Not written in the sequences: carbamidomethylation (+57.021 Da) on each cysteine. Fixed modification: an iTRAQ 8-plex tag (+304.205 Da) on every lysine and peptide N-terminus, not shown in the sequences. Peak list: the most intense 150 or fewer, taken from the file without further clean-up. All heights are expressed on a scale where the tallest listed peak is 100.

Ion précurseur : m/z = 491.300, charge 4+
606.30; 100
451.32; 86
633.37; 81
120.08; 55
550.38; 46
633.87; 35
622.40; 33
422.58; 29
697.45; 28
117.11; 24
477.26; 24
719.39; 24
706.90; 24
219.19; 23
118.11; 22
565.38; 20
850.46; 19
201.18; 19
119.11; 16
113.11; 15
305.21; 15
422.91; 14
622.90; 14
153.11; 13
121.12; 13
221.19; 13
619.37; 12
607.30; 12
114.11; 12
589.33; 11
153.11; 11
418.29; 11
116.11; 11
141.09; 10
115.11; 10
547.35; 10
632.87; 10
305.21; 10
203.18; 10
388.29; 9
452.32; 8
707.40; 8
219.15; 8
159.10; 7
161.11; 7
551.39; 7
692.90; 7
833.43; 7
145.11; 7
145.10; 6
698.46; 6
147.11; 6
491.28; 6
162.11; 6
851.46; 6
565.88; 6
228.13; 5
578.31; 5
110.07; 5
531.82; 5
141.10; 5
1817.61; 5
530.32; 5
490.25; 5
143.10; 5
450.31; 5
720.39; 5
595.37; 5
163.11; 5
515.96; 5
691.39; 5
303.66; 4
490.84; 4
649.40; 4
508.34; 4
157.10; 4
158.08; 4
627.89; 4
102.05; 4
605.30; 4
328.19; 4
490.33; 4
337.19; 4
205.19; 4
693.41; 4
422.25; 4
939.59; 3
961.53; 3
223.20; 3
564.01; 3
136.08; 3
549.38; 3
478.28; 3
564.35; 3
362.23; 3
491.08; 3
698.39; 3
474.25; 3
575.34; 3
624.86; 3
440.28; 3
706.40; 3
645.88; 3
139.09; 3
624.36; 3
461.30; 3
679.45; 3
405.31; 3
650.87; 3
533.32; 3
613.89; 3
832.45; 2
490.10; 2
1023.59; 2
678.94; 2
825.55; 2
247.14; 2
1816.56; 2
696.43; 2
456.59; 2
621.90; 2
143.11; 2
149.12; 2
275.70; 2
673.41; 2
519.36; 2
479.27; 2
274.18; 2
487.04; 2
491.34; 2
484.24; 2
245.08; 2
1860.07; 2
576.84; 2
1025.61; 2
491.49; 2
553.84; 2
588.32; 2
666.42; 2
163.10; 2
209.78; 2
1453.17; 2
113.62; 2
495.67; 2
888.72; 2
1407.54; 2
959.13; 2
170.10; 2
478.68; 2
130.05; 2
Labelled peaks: 451.32 y1 +K | 550.38 y2 +V | 275.70 y2++ | 697.45 y3 +F | 565.38 y4++ +K | 622.40 y5++ +N | 678.94 y6++ +I | 362.23 b1 +G | 477.26 b2 +D | 606.30 b3 +E | 719.39 b4 +I | 833.43 b5 +N | 633.37 b6++ +K | 706.90 b7++ +F | 679.45 y3-H2O | 613.89 y5-NH3++ | 624.36 b6-H2O++ | 624.86 b6-NH3++ | 698.39 b7-NH3++ | 578.31 a3 | 691.39 a4 | 487.04 parent-NH3++++ | 219.15 int. FV-CO | 228.13 int. IN | 245.08 int. DE | 247.14 int. FV | 519.36 int. NK-CO | 547.35 int. NK | 102.05 immonium E | 305.21 whole tag | 113.11 reporter ion | 114.11 reporter ion | 115.11 reporter ion | 116.11 reporter ion | 117.11 reporter ion | 118.11 reporter ion | 119.11 reporter ion | 121.12 reporter ion | 452.32 y1 M+1 | 551.39 y2 M+1 | 565.88 y4++ M+1 | 607.30 b3 M+1 | 622.90 y5++ M+1 | 633.87 b6++ M+1 | 698.46 y3 M+1 | 707.40 b7++ M+1 | 720.39 b4 M+1
Likeliest peptide: GDEINKFVK, 99%
Mods: only the fixed ones; Molecular formula: C68[13C]21H148N21[15N]3O24; Calculated monoisotopic mass: 1961.1714 Da; Neutral mass: 1961.171 Da

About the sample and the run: Sample: Phaeodactylum tricornutum. Experimental condition: material: cells; fraction: fraction 3. Instrument: LTQ Orbitrap Velos.